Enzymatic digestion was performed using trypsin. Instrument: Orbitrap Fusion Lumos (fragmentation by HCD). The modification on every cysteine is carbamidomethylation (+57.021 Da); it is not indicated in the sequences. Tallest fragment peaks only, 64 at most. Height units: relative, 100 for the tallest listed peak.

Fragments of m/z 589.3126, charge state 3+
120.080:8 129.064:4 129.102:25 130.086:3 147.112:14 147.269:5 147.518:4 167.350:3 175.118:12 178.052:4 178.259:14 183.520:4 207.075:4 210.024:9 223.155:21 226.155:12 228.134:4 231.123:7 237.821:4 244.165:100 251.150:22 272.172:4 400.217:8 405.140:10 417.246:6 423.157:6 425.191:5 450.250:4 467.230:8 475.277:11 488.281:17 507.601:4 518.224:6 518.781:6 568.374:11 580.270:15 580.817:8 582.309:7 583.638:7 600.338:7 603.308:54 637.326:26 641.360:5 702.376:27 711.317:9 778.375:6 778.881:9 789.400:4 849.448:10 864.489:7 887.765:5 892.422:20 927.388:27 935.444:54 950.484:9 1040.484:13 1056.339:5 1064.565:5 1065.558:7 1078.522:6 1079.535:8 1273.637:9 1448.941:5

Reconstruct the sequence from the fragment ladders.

The 3+ precursor ion, m/z 589.3126, has neutral mass 1764.916 Da.

y ladder (C-terminus first), start = water + proton (19.018):
y1 175.118: +156.100 = R
y3 417.246: +242.128 = a mass that would fit E + L/I, or K + N
y4 488.281: +71.035 = A
y5 603.308: +115.027 = D
y6 702.376: +99.068 = V
y7 849.448: +147.072 = F
y8 950.484: +101.036 = T
y9 1079.535: +129.051 = E
y11 1273.637: +194.102 = a gap consistent with P + P
Going from the last y ion to the whole peptide (MH+): 492.29 = an unread stretch

Reading, N- to C-terminus: [492.29 Da][194.102 Da]ETFVDA[242.128 Da]R (unresolved stretches are given as masses).

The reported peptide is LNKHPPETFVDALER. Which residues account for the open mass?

LNKH weighs 492.281, for the gap of 492.29.
PP weighs 194.106, for the gap of 194.102.
LE weighs 242.127, for the gap of 242.128.
Its calculated mass is 1764.916 Da, and the precursor gives 1764.916.

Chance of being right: 0.99
Ion assignments:
* 120.080 = immonium F
* 175.118 = y1
* 228.134 = b2
* 400.217 = y3-NH3
* 417.246 = y3
* 467.230 = y8-NH3++
* 475.277 = b4-H2O
* 488.281 = y4
* 582.309 = b10++
* 583.638 = p-NH3+++
* 603.308 = y5
* 637.326 = y11++
* 702.376 = y6
* 849.448 = y7
* 950.484 = y8
* 1079.535 = y9
* 1273.637 = y11